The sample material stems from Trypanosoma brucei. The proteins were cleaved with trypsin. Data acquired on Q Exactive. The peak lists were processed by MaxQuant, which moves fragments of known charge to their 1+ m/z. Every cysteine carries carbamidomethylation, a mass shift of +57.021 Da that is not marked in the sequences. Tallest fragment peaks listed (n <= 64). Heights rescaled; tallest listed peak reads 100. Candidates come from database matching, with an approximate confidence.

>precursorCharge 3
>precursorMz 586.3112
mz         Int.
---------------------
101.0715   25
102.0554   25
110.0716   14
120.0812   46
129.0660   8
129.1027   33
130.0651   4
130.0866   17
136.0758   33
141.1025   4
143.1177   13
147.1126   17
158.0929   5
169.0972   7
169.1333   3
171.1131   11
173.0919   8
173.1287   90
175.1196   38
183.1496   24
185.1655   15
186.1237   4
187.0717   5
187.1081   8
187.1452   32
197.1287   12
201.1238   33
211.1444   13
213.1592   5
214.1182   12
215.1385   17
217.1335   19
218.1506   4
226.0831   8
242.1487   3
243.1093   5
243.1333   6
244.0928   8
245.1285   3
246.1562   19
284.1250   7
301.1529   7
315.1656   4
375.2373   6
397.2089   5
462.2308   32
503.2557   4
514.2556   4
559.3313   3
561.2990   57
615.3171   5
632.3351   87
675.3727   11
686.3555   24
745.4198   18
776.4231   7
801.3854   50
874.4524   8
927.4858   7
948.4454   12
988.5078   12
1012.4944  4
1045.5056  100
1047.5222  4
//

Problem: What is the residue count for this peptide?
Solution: Peptide length = 16 residues.

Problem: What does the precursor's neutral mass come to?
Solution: 1755.912 Da, which is the difference m/z − 1.00728 multiplied by 3.

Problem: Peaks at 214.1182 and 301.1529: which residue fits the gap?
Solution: That is a gap of 87.0347, so it matches serine (S) (residue mass 87.0320).

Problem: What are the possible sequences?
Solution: VNSLNQINELAVSEAR - almost certain

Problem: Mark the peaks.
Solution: 175.1196 is y1, 246.1562 is y2, 462.2308 is y4, 561.2990 is y5, 632.3351 is y6, 745.4198 is y7, 874.4524 is y8, 988.5078 is y9, 214.1182 is b2, 301.1529 is b3, 1012.4944 is b9, 158.0929 is y1-NH3, 284.1250 is b3-NH3, 397.2089 is b4-NH3, 186.1237 is a2, 315.1656 is int(NSL), 101.0715 is Q immonium, 102.0554 is E immonium

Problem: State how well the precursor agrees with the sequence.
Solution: Taking 586.3111 as the calculated m/z, the error equals +0.1 ppm.